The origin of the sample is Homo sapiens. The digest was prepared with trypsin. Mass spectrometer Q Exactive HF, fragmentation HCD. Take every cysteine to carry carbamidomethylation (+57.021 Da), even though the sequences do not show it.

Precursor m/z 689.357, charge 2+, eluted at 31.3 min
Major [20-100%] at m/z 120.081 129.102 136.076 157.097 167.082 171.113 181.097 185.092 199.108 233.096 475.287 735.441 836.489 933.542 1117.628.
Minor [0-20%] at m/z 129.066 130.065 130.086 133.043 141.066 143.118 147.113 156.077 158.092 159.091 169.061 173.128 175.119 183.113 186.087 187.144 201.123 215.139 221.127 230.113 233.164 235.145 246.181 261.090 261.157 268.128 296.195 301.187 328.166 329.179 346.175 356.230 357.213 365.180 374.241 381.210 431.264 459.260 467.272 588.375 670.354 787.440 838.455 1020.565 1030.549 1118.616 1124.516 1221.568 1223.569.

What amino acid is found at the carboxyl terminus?
Lysine, K.

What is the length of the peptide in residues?
12 residues long.

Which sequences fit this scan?
EMPSPTFLTQVK - confident, 99%

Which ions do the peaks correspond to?
933.542 [y8+], 120.081 [F immonium], 233.096 [a2+], 735.441 [y6+], 129.102 [y1-H2O+], 836.489 [y7+], 475.287 [y4+], 1117.628 [y10+], 147.113 [y1+], 588.375 [y5+], 1020.565 [y9+], 130.086 [y1-NH3+], 261.090 [b2+], 246.181 [y2+], 459.260 [int(PTFL)], 328.166 [int(PTF-H2O)], 357.213 [y3-NH3+], 346.175 [int(PTF)], 467.272 [y8++], 374.241 [y3+], 329.179 [int(TQV)], 356.230 [y3-H2O+]